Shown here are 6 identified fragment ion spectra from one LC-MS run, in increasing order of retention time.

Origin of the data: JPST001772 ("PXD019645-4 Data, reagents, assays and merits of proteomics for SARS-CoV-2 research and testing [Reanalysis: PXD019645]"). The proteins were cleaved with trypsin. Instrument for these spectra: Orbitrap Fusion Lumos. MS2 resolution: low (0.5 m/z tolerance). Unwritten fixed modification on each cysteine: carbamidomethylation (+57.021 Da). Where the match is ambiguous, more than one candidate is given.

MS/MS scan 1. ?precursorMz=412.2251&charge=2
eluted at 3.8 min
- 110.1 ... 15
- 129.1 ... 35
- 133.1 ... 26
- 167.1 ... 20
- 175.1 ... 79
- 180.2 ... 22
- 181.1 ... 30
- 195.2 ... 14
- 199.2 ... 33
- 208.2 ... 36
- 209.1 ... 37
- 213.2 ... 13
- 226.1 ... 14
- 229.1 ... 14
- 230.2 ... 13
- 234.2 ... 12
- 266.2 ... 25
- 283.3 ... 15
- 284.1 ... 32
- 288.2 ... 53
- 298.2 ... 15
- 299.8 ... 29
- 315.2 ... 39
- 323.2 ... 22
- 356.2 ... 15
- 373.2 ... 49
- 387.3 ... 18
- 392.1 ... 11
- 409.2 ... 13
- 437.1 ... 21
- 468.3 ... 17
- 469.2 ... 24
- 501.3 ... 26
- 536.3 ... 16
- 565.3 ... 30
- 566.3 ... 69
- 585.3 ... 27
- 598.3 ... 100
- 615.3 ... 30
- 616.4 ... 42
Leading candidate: (pyro)-QPNNVIR (prob. 99%)
Fragment assignments: 175.1 is y1; 181.1 is a2; 209.1 is b2; 288.2 is y2; 323.2 is b3; 387.3 is y3; 409.2 is a4; 437.1 is b4; 501.3 is y4; 536.3 is b5; 615.3 is y5

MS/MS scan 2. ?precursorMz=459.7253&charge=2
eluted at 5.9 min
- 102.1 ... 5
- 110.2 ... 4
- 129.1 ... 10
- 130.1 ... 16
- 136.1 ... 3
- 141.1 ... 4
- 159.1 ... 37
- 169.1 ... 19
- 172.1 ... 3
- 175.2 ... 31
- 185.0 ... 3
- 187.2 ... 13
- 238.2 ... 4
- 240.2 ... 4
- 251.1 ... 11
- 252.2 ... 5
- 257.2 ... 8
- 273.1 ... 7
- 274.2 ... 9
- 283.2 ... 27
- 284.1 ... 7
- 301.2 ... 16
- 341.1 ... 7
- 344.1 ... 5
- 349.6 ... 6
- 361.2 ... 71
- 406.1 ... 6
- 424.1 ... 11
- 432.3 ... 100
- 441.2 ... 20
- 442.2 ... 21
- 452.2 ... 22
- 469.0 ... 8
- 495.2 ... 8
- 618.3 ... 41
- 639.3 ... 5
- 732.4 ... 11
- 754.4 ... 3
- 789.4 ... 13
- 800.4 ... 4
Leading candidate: EGNWASVR (prob. 99%)
Fragment assignments: 102.1 is a1; 169.1 is b2-H2O; 175.2 is y1; 187.2 is b2; 257.2 is y2-NH3; 273.1 is a3; 274.2 is y2; 283.2 is b3-H2O; 301.2 is b3; 344.1 is y3-NH3; 361.2 is y3; 432.3 is y4; 618.3 is y5; 732.4 is y6; 789.4 is y7

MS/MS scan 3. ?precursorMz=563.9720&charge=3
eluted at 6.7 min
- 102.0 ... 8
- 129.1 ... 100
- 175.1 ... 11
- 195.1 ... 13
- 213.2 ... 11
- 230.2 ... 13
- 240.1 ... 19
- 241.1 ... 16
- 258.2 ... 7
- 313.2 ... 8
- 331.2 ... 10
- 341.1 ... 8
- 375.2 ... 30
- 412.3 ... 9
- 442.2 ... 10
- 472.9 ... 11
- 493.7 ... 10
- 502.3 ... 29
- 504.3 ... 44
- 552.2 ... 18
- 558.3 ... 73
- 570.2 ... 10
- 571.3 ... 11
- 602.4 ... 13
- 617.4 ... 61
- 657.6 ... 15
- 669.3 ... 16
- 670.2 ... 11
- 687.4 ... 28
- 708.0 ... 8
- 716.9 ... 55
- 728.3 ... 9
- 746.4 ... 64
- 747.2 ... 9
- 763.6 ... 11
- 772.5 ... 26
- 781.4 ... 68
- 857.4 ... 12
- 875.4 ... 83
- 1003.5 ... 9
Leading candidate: KETQTVKEELESLR (prob. 99%)
Fragment assignments: 175.1 is y1; 230.2 is a2; 240.1 is b2-H2O; 258.2 is b2; 331.2 is a3; 341.1 is b3-H2O; 375.2 is y3; 472.9 is b8++; 493.7 is y8-NH3++ or y8-H2O++; 502.3 is y8++; 504.3 is y4; 552.2 is y9++; 558.3 is precursor-H2O+++; 571.3 is b5-NH3; 602.4 is y10++; 617.4 is y5; 669.3 is b6-H2O; 687.4 is b6; 708.0 is y12-H2O++; 716.9 is y12++; 728.3 is y6-H2O; 746.4 is y6; 747.2 is y6 13C; 772.5 is y13-H2O++; 781.4 is y13++; 857.4 is y7-H2O; 875.4 is y7; 1003.5 is y8

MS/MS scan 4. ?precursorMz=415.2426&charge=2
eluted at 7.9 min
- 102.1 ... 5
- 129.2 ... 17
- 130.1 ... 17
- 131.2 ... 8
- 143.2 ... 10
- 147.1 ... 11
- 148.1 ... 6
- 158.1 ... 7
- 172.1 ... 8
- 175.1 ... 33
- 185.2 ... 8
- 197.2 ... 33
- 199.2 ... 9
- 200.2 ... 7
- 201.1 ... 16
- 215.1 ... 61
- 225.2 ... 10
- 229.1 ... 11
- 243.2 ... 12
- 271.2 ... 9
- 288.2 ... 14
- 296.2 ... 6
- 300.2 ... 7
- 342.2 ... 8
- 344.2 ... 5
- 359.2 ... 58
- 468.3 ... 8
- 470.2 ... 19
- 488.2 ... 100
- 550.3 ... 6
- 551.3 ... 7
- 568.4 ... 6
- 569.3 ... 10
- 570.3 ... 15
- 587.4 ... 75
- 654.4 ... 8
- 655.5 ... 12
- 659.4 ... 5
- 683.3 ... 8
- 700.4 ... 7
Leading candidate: ELVEALR (prob. 99%)
Fragment assignments: 102.1 is a1; 158.1 is y1-NH3; 175.1 is y1; 215.1 is a2; 225.2 is b2-H2O; 243.2 is b2; 271.2 is y2-NH3; 288.2 is y2; 342.2 is b3; 359.2 is y3; 470.2 is y4-H2O; 488.2 is y4; 569.3 is y5-H2O; 570.3 is y5-NH3; 587.4 is y5; 655.5 is b6; 683.3 is y6-NH3; 700.4 is y6

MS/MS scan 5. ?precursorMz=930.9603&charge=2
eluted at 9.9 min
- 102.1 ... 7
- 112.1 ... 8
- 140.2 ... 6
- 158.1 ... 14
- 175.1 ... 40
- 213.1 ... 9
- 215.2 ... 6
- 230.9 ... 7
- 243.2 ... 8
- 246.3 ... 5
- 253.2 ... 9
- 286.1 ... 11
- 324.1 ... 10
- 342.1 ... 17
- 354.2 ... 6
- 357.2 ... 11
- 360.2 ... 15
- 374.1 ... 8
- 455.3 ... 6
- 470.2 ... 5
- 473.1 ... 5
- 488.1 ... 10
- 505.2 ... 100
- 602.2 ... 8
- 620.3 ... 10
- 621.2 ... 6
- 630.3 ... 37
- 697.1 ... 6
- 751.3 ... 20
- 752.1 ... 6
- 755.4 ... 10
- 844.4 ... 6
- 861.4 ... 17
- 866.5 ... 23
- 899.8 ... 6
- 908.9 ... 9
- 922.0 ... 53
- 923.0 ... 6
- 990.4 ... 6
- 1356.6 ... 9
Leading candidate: ETELELREQLDMAGAR (prob. 99%)
Fragment assignments: 102.1 is a1; 158.1 is y1-NH3; 175.1 is y1; 213.1 is b2-H2O; 230.9 is b2; 246.3 is y2; 286.1 is y3-NH3; 342.1 is b3-H2O; 357.2 is y4-NH3; 360.2 is b3; 374.1 is y4; 455.3 is b4-H2O; 473.1 is b4; 488.1 is y5-NH3; 505.2 is y5; 602.2 is b5; 620.3 is y6; 630.3 is y11++; 751.3 is y13++; 844.4 is y8-NH3; 861.4 is y8; 866.5 is y15++; 922.0 is precursor-H2O++; 990.4 is y9; 1356.6 is b11

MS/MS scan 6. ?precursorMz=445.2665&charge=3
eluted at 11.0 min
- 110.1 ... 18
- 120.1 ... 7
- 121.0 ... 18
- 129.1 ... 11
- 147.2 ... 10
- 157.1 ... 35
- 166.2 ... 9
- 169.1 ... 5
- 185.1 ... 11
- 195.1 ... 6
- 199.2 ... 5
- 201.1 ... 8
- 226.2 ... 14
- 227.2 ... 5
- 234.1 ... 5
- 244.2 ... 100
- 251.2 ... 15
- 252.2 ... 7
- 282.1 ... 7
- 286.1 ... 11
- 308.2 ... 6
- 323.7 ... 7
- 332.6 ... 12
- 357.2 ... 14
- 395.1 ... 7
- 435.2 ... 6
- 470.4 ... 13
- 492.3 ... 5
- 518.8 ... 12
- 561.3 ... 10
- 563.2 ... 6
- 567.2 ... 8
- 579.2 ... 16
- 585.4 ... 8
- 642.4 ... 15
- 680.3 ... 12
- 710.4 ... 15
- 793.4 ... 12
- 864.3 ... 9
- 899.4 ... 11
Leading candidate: ALIHGSIGDILPK (prob. 99%)
Fragment assignments: 110.1 is Imm-H; 129.1 is y1-H2O; 147.2 is y1; 157.1 is a2; 185.1 is b2; 226.2 is y2-H2O; 244.2 is y2; 357.2 is y3; 435.2 is b4; 470.4 is y4; 492.3 is b5; 518.8 is y10++; 561.3 is b6-H2O; 579.2 is b6; 585.4 is y5; 642.4 is y6; 864.3 is b9; 899.4 is y9